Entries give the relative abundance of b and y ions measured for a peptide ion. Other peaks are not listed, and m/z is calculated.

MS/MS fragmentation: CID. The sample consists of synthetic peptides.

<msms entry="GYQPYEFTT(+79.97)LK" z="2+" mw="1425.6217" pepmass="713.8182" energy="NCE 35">
<ions>
<Peak mz="1280.523" intensity="2.0" annotation="b10"/>
<Peak mz="1206.544" intensity="2.0" annotation="y9"/>
<Peak mz="1078.486" intensity="100.0" annotation="y8"/>
<Peak mz="986.425" intensity="3.0" annotation="b8"/>
<Peak mz="981.433" intensity="3.0" annotation="y7"/>
<Peak mz="885.378" intensity="3.0" annotation="b7"/>
<Peak mz="818.370" intensity="3.0" annotation="y6"/>
<Peak mz="738.309" intensity="4.0" annotation="b6"/>
<Peak mz="689.327" intensity="9.0" annotation="y5"/>
<Peak mz="685.307" intensity="5.0" annotation="y10++"/>
<Peak mz="609.267" intensity="4.0" annotation="b5"/>
<Peak mz="603.776" intensity="36.0" annotation="y9++"/>
<Peak mz="542.259" intensity="4.0" annotation="y4"/>
<Peak mz="539.746" intensity="1.0" annotation="y8++"/>
<Peak mz="491.220" intensity="1.0" annotation="y7++"/>
<Peak mz="441.211" intensity="5.0" annotation="y3"/>
<Peak mz="349.151" intensity="16.0" annotation="b3"/>
<Peak mz="260.197" intensity="1.0" annotation="y2"/>
<Peak mz="221.092" intensity="6.0" annotation="b2"/>
</ions>
</msms>

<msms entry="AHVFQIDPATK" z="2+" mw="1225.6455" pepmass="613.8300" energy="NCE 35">
<ions>
<Peak mz="1080.547" intensity="3.0" annotation="b10"/>
<Peak mz="1018.557" intensity="63.0" annotation="y9"/>
<Peak mz="979.500" intensity="4.0" annotation="b9"/>
<Peak mz="919.488" intensity="75.0" annotation="y8"/>
<Peak mz="811.410" intensity="88.0" annotation="b7"/>
<Peak mz="772.420" intensity="16.0" annotation="y7"/>
<Peak mz="696.383" intensity="18.0" annotation="b6"/>
<Peak mz="644.361" intensity="16.0" annotation="y6"/>
<Peak mz="583.299" intensity="16.0" annotation="b5"/>
<Peak mz="578.311" intensity="14.0" annotation="y10++"/>
<Peak mz="540.777" intensity="1.0" annotation="b10++"/>
<Peak mz="531.277" intensity="14.0" annotation="y5"/>
<Peak mz="455.240" intensity="9.0" annotation="b4"/>
<Peak mz="416.250" intensity="100.0" annotation="y4"/>
<Peak mz="319.198" intensity="2.0" annotation="y3"/>
<Peak mz="308.172" intensity="42.0" annotation="b3"/>
<Peak mz="248.160" intensity="5.0" annotation="y2"/>
<Peak mz="209.103" intensity="34.0" annotation="b2"/>
</ions>
</msms>

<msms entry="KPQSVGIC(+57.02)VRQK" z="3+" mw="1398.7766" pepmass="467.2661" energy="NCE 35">
<ions>
<Peak mz="1046.578" intensity="3.4" annotation="y9"/>
<Peak mz="870.450" intensity="1.1" annotation="b8"/>
<Peak mz="860.477" intensity="4.5" annotation="y7"/>
<Peak mz="710.420" intensity="11.4" annotation="b7"/>
<Peak mz="690.372" intensity="23.9" annotation="y5"/>
<Peak mz="636.348" intensity="100.0" annotation="y11++"/>
<Peak mz="627.343" intensity="26.1" annotation="b11++"/>
<Peak mz="597.336" intensity="19.3" annotation="b6"/>
<Peak mz="587.822" intensity="9.1" annotation="y10++"/>
<Peak mz="563.313" intensity="8.0" annotation="b10++"/>
<Peak mz="540.314" intensity="3.4" annotation="b5"/>
<Peak mz="530.341" intensity="17.0" annotation="y4"/>
<Peak mz="523.792" intensity="9.1" annotation="y9++"/>
<Peak mz="480.276" intensity="1.1" annotation="y8++"/>
<Peak mz="441.246" intensity="2.3" annotation="b4"/>
<Peak mz="431.272" intensity="14.8" annotation="y3"/>
<Peak mz="402.231" intensity="5.7" annotation="y6++"/>
<Peak mz="354.214" intensity="1.1" annotation="b3"/>
<Peak mz="345.689" intensity="15.9" annotation="y5++"/>
<Peak mz="265.674" intensity="2.3" annotation="y4++"/>
<Peak mz="226.155" intensity="6.8" annotation="b2"/>
<Peak mz="147.113" intensity="1.1" annotation="y1"/>
</ions>
</msms>